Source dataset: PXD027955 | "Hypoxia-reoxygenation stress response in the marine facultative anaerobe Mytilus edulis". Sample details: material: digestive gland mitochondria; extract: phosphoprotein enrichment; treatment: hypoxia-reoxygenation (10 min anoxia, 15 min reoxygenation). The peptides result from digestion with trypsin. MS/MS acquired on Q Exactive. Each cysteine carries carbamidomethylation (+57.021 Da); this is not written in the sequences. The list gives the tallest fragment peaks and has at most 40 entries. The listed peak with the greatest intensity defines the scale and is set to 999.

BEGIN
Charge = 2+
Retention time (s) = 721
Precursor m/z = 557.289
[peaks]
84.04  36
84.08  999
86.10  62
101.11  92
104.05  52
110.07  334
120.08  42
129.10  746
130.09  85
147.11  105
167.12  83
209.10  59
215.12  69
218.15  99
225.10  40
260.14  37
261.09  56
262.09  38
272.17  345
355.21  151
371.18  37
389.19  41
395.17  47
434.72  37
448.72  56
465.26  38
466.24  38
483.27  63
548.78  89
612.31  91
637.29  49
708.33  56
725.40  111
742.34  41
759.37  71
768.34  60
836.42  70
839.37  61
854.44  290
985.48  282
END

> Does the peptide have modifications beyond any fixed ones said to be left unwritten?
No modification to report.

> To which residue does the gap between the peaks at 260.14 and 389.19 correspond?
gap=129.05; residue=glutamate (E); residue mass=129.04

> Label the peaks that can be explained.
147.11 is y1 +K, 218.15 is y2 +A, 355.21 is y3 +H, 483.27 is y4 +Q, 612.31 is y5 +E, 725.40 is y6 +I, 854.44 is y7 +E, 985.48 is y8 +M, 260.14 is b2 +KM, 389.19 is b3 +E, 759.37 is b6 +IEQ, 448.72 is b7^2+ +H, 129.10 is y1-H2O, 130.09 is y1-NH3, 465.26 is y4-H2O, 466.24 is y4-NH3, 836.42 is y7-H2O, 371.18 is b3-H2O, 742.34 is b6-NH3, 101.11 is a1, 548.78 is prec-NH3^2+, 209.10 is int(HA), 261.09 is int(ME), 395.17 is int(EQH), 84.04 is imm E-H2O, 84.08 is imm K-NH3, 86.10 is imm L/I, 104.05 is imm M, 110.07 is imm H

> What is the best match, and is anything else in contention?
KMEIEQHAK
Confidence in the match: very strong
Other contenders: n/a